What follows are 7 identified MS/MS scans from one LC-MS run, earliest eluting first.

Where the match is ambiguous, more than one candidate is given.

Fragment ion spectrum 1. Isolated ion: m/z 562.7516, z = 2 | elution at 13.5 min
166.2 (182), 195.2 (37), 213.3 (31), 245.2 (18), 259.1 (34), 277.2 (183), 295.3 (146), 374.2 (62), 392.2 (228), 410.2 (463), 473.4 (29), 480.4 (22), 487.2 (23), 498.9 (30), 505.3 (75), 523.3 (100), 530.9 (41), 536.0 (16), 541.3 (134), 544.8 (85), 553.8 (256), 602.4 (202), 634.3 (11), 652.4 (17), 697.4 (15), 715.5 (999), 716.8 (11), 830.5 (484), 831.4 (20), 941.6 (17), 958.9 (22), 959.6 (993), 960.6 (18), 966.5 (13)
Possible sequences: {"[TMT6plex]-NEEIDEM[Oxidation]": "99%"}
Matched peaks: b_4 = 715.5 | b_6 = 959.6 | b_5 = 830.5 | y_3 = 410.2 | p-H2O 2+ = 553.8 | y_3-H2O = 392.2 | b_3 = 602.4 | y_2-H2O = 277.2 | y_1 = 166.2 | y_2 = 295.3 | y_4 = 523.3 | y_4-H2O = 505.3 | b_2 = 473.4 | b_5 iso1 = 831.4 | b_6 iso1 = 960.6 | b_6-H2O = 941.6 | y_5-H2O = 634.3

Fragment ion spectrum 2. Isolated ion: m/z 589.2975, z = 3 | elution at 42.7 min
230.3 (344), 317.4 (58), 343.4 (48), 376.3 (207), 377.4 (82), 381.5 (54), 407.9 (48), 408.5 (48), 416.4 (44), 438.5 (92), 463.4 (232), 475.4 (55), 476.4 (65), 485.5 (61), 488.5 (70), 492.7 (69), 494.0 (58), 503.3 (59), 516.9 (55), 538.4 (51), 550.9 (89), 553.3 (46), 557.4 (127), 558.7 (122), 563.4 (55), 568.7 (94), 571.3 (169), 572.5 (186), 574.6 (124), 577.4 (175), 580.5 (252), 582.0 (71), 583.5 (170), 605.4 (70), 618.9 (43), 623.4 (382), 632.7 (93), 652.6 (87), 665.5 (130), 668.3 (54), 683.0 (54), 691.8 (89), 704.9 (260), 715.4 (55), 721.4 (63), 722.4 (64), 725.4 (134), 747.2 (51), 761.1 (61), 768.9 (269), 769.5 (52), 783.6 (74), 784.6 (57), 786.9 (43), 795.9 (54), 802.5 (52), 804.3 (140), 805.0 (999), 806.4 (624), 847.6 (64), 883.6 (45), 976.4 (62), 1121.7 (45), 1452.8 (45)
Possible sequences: {"[TMT6plex]-SWSTVTTEC[Carbamidomethyl]SK[TMT6plex], carrying a sodium ion in place of a proton (+21.982 Da) at an undetermined site": "90%"}
Matched peaks: y_3 = 623.4 | y_2 = 463.4 | y_1 = 376.3 | b_8 2+ or b_3-H2O = 572.5 | p-H2O 3+ = 583.5 | y_10 2+ = 725.4 | y_9 2+ = 632.7 | y_5 2+ = 438.5 | b_9 2+ = 652.6 | y_3-H2O = 605.4 | y_6 = 976.4 | b_2-H2O = 485.5 | b_2 = 503.3 | b_1 = 317.4 | a_2 = 475.4 | b_8-H2O 2+ = 563.4 | y_7 2+ = 538.4

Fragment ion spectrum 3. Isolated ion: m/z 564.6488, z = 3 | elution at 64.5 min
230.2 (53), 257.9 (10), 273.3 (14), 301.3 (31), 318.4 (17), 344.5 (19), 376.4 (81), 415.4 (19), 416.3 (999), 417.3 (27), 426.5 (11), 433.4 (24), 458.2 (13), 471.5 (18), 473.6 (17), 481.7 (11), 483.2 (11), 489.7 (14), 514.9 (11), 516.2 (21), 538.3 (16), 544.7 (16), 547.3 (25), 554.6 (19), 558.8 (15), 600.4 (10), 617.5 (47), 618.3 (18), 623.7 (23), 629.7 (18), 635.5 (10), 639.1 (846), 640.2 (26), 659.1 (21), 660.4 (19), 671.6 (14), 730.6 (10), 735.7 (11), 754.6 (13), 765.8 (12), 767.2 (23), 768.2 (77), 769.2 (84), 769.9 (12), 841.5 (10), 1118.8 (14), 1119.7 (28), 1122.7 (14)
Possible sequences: {"[TMT6plex]-ADPSLNPEQLK[TMT6plex] + a sodium ion in place of a proton (+21.982 Da) (site open)": "90%"}
Matched peaks: b_2 = 416.3 | y_9 2+ = 639.1 | y_1 = 376.4 | y_3 = 617.5 | b_1 = 301.3 | b_2 iso1 = 417.3 | y_7 2+ = 547.3 | y_5 2+ = 433.4 | b_10 2+ = 659.1

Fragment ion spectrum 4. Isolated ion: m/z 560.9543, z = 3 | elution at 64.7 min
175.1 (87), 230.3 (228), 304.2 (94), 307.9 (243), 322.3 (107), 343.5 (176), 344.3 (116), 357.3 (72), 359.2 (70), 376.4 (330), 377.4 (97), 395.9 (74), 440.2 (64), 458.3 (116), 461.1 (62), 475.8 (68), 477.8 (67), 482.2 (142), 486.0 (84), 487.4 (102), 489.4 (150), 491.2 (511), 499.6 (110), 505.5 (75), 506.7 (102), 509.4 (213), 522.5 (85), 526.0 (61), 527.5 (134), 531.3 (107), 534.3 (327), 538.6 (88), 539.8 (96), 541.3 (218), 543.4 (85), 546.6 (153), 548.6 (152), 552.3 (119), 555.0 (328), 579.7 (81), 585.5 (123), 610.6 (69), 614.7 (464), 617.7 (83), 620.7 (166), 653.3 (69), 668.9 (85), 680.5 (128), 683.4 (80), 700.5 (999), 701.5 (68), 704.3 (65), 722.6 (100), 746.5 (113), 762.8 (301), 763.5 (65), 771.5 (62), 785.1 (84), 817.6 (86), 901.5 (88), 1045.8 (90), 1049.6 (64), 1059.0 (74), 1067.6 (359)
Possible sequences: {"[TMT6plex]-LIEDTEDWRPR, carrying a sodium ion in place of a proton (+21.982 Da) at an undetermined site": "90%"}
Matched peaks: b_4 = 700.5 | y_7 2+ = 491.2 | y_4 = 614.7 | b_7 = 1067.6 | y_5 2+ = 376.4 | p-H2O 3+ = 555.0 | b_7 2+ = 534.3 | y_4 2+ = 307.9 | b_3 = 585.5 | y_1 = 175.1 | b_4 iso1 = 701.5 | b_7-H2O = 1049.6

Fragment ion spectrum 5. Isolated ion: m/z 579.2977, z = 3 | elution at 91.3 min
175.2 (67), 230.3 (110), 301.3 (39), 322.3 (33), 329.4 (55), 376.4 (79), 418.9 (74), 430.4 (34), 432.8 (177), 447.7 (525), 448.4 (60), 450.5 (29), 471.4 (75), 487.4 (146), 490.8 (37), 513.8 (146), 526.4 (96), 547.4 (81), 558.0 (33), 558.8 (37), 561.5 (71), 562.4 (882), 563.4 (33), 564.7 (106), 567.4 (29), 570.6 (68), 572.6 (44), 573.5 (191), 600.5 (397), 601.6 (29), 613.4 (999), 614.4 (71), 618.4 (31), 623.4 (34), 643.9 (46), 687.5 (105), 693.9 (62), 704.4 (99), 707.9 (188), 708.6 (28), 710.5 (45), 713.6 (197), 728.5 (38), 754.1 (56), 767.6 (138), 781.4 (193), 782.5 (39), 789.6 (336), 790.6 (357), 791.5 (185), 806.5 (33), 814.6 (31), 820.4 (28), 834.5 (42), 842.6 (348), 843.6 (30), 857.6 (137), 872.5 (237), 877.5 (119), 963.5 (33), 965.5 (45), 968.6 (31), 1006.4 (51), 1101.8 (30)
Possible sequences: {"[TMT6plex]-VTGLIEGSDYQFR with a sodium ion in place of a proton (+21.982 Da); the site is not settled": "90%"}
Matched peaks: y_4 = 613.4 | b_9 2+ = 562.4 | y_7 2+ = 447.7 | b_4 = 600.5 | b_6 = 842.6 | b_5 = 713.6 | b_12 2+ = 781.4 | p-H2O 3+ = 573.5 | b_11 2+ = 707.9 | b_3 = 487.4 | y_7-NH3 = 877.5 | y_12 2+ = 704.4 | y_4 iso1 = 614.4 | y_1 = 175.2 | b_1 = 329.4 | y_8-NH3 = 1006.4 | b_10 2+ = 643.9 | a_1 = 301.3 | b_2 = 430.4 | y_2 = 322.3 | b_8-H2O = 968.6 | b_6 iso1 = 843.6 | b_4 iso1 = 601.6

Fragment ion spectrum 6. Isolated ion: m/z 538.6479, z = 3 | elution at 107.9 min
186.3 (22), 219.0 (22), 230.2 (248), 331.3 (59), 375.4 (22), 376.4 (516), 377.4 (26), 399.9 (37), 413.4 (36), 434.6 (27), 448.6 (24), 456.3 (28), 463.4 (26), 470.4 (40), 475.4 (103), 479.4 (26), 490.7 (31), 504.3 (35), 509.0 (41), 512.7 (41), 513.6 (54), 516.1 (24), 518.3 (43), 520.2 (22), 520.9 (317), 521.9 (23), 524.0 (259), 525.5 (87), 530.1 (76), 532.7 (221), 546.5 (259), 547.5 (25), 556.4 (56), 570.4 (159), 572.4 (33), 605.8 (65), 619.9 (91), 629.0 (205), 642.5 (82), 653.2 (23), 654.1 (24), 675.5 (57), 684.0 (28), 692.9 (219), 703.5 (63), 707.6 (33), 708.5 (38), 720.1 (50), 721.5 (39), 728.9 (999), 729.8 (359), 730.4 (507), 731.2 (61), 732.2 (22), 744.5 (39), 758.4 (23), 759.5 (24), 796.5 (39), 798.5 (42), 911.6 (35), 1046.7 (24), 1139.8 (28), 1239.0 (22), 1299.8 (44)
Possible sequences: {"[TMT6plex]-TIQMLTEAVK[TMT6plex], carrying a sodium ion in place of a proton (+21.982 Da) at an undetermined site": "90%"}
Matched peaks: y_1 = 376.4 | y_3 = 546.5 | p-H2O 3+ = 532.7 | b_8 2+ = 570.4 | y_2 = 475.4 | b_9 2+ = 619.9 | y_9 2+ = 642.5 | b_4 = 703.5 | b_1 = 331.3 | a_4 = 675.5 | y_5 = 798.5 | y_6 = 911.6 | b_3 = 572.4 | y_6 2+ = 456.3 | y_1 iso1 = 377.4 | y_3 iso1 = 547.5

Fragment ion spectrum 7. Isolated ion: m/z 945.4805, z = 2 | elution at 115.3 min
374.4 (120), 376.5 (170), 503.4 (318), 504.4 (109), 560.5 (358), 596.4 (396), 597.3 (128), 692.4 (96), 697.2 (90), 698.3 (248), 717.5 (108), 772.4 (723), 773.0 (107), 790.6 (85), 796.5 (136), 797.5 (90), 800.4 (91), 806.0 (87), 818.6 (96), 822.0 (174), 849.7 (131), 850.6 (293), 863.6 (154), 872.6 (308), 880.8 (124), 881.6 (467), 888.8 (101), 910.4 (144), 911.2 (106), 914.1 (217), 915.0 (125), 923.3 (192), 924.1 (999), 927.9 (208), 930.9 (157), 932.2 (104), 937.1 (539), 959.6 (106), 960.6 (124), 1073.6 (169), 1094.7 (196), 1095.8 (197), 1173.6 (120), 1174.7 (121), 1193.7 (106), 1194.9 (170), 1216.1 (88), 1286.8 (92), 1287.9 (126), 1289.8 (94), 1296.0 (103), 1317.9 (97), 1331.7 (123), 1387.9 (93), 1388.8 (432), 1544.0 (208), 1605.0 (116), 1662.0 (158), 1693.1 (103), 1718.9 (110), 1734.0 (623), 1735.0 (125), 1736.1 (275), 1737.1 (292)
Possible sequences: {"[TMT6plex]-GSETLTLYVTPEVTE with a sodium ion in place of a proton (+21.982 Da) (unlocalised)": "90%"}
Matched peaks: y_5 = 596.4 | b_3 = 503.4 | b_8 = 1094.7 | y_7 = 796.5 | y_5 iso1 = 597.3 | b_2 = 374.4 | y_10 = 1173.6 | b_3 iso1 = 504.4 | b_5 = 717.5 | y_8 = 959.6 | b_9 = 1193.7 | b_6 = 818.6 | y_12 = 1387.9 | y_11 = 1286.8 | b_6-H2O = 800.4 | y_6 = 697.2 | y_7 iso1 = 797.5 | a_6 = 790.6

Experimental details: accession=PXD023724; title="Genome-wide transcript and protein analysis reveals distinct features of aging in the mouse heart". Biological source: Mus musculus. Recorded for this sample: strain: Diversity Outbred; material: heart; mixed in run: 10 mice of ages 6, 12 and 18 months, both sexes. Proteins were cut into peptides with trypsin. Instrument = Orbitrap Fusion; fragmentation = CID. MS2 resolution: low (0.5 m/z tolerance).